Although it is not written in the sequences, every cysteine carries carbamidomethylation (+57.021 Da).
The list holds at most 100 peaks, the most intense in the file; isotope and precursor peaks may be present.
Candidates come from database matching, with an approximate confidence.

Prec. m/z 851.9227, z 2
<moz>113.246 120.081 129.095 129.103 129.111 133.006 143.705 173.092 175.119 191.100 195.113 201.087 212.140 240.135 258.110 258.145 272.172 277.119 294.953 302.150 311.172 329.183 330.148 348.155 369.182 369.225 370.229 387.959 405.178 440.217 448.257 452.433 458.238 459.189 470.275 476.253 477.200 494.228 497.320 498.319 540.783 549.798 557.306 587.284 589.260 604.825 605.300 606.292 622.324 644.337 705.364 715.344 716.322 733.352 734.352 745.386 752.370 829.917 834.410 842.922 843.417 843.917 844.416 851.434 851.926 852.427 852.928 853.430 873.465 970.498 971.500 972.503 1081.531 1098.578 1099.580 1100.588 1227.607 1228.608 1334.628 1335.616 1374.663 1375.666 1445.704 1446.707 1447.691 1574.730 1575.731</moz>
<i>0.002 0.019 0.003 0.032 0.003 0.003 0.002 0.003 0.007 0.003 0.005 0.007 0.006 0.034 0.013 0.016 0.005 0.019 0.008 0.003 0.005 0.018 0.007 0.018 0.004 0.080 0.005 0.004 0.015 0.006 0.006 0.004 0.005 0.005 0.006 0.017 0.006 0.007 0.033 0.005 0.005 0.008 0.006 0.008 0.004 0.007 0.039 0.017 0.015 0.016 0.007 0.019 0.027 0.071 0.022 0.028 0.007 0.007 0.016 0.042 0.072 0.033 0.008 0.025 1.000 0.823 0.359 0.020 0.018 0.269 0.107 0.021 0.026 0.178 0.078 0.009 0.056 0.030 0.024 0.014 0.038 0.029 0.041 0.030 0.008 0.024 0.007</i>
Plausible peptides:
  KEAFEQPQTSSTPPR (confidence 0.99)
Formula: C73H115N21O26
Calculated monoisotopic mass: 1701.8322 Da
Precursor mass error: -0.8 ppm
Bond coverage: 12 of 14
Source protein: Dual specificity mitogen-activated protein kinase kinase 6 (MAP2K6, P52564)
Protein positions: 17-31
Taxon: Homo sapiens
Neutral mass: 1701.831 Da
Order not fixed by the main ion series: K1-E2, P7-Q8
Peak annotations:
ion	m/z
y1	175.119
y2	272.172
y3	369.225
y4	470.275
y5	557.306
y6	644.337
y7	745.386
y9	970.498
y11	1227.607
y12	1374.663
y13	1445.704
b2	258.145
b3	329.183
b4	476.253
b5	605.300
b6	733.352
b12	1334.628
y10-NH3	1081.531
y10-H2O²⁺	540.783
b2-H2O	240.135
b3-H2O	311.172
b4-H2O	458.238
b5-H2O	587.284
b6-H2O	715.344
b6-NH3	716.322
a4	448.257
a6	705.364
precursor-H2O²⁺	842.922
precursor-NH3²⁺	843.417
precursor²⁺	851.926
EA-CO internal	173.092
PP internal	195.113
EA internal	201.087
EQ internal	258.110
FE internal	277.119
EAF-H2O internal	330.148
EAF internal	348.155
FEQ internal	405.178
EAFE internal	477.200
imm F	120.081
y3 13C	370.229
b6 13C	734.352
precursor-NH3²⁺ 13C	843.917
precursor-NH3²⁺ 13C2	844.416
precursor²⁺ 13C	852.427
precursor²⁺ 13C2	852.928
precursor²⁺ 13C3	853.430
y9 13C	971.500
y9 13C2	972.503
y11 13C	1228.608
y12 13C	1375.666
y13 13C	1446.707

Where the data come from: Sample organism: Homo sapiens. Fragmentation technique: HCD.